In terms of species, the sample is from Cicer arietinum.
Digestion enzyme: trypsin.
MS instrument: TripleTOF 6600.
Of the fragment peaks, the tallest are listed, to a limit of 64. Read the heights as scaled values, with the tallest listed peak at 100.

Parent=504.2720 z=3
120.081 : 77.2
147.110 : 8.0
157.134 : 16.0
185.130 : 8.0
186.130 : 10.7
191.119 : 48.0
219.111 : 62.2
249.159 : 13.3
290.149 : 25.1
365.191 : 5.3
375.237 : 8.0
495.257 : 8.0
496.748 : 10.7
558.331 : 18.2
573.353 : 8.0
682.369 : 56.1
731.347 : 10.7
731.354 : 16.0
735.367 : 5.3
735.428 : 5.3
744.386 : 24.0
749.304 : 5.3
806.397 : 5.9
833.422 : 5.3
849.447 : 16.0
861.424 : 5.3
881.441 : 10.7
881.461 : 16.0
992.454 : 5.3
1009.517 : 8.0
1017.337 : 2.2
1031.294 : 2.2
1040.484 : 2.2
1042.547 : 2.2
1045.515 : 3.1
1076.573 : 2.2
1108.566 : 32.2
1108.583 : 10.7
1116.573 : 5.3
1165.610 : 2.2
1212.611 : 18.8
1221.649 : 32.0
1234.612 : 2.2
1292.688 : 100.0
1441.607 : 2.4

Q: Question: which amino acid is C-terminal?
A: K, lysine.

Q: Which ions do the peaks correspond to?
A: [(147.110, "y1"), (558.331, "y6"), (744.386, "y8"), (881.441, "y9"), (1009.517, "y10"), (1108.583, "y11"), (1221.649, "y12"), (1292.688, "y13"), (682.369, "y14++"), (219.111, "b2"), (290.149, "b3"), (496.748, "b10-H2O++"), (191.119, "a2"), (365.191, "int. VQH"), (120.081, "imm(F)")]

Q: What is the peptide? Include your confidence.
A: FAALVQHGEGGPVTK
ID confidence: 99%
Runners-up: none found